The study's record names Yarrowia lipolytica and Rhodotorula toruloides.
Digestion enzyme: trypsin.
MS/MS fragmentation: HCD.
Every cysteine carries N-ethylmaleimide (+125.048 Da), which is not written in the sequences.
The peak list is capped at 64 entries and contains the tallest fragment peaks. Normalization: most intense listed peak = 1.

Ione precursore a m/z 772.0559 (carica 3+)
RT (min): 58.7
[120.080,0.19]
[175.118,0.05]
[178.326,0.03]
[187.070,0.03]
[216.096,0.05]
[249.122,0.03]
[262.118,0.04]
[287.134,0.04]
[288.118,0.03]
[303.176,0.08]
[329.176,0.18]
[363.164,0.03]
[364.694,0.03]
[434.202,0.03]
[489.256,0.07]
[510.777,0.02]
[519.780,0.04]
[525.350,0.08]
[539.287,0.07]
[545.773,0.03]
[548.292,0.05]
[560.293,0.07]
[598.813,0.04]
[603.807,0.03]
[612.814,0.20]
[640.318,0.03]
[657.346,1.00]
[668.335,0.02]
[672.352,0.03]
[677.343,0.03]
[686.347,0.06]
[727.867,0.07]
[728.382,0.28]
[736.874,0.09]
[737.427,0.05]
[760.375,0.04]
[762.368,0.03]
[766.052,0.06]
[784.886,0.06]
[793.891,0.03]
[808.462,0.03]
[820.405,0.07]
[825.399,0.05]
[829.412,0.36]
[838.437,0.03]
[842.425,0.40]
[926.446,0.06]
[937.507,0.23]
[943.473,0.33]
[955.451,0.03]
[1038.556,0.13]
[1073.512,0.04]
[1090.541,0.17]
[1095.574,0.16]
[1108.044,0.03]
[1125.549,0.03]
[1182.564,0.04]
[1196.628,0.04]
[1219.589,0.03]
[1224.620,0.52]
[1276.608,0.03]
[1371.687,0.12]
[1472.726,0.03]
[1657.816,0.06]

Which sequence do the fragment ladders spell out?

The precursor sits at m/z 772.0559 with charge 3+, so the neutral mass is 2313.146 Da.

y ions, from the C-terminus, starting at water plus a proton (19.018):
y1 175.118: +156.100 = R
y2 303.176: +128.058 = Q
y3 489.256: +186.080 = W
y4 560.293: +71.037 = A
y5 657.346: +97.053 = P
y6 728.382: +71.036 = A
y7 842.425: +114.043 = N
y8 943.473: +101.048 = T
y9 1090.541: +147.068 = F
y10 1219.589: +129.048 = E
y11 1276.608: +57.019 = G
Step from the final y ion to the whole peptide (MH+): 1037.55 = a gap (residues unknown)

b series read N-terminus first; origin at a proton (1.007):
b? 525.350: +524.343 = a gap (residues unknown)
b? 737.427: +212.077 = tentatively D + P, order unknown
b? 808.462: +71.035 = A
b? 937.507: +129.045 = E
b? 1038.556: +101.049 = T
b? 1095.574: +57.018 = G
b? 1224.620: +129.046 = E
b? 1371.687: +147.067 = F
b? 1472.726: +101.039 = T
b? 1657.816: +185.090 = tentatively A + N, or G + Q, order unknown

Combined: [524.343][212.077]AETGEFTNAPAWQR. These steps give only the mass of each gap.

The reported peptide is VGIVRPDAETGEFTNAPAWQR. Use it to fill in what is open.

- VGIVR: calculated 524.343, observed 524.343
- PD: calculated 212.080, observed 212.077
Peptide mass: 2313.150 Da (calculated).

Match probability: 0.99
Peak labels:
- 657.346: y5
- 1224.620: b12
- 842.425: y7
- 829.412: b16++
- 943.473: y8
- 728.382: y6
- 937.507: b9
- 612.814: b12++
- 120.080: imm. F
- 329.176: y5++
- 1090.541: y9
- 1095.574: b11
- 1038.556: b10
- 1371.687: b13
- 736.874: b14++
- 303.176: y2
- 525.350: b5
- 560.293: y4
- 489.256: y3
- 820.405: b16-H2O++
- 727.867: b14-H2O++
- 539.287: b11-H2O++
- 926.446: y8-NH3
- 766.052: precursor-H2O+++
- 1657.816: b16
- 784.886: b15-H2O++
- 686.347: b13++
- 175.118: y1
- 737.427: b7
- 825.399: y7-NH3
- 548.292: b11++
- 216.096: int. TN
- 1196.628: a12
- 1073.512: y9-NH3
- 287.134: int. TNA
- 519.780: b10++
- 640.318: y5-NH3
- 434.202: int. FTNA
- 249.122: int. FT
- 187.070: int. DA
- 545.773: y9++
- 603.807: b12-H2O++
- 1219.589: y10
- 288.118: int. ETG
- 808.462: b8
- 677.343: b13-H2O++
- 1276.608: y11
- 793.891: b15++
- 364.694: y6++
- 1472.726: b14
- 363.164: int. FTN
- 1108.044: y20++
- 510.777: b10-H2O++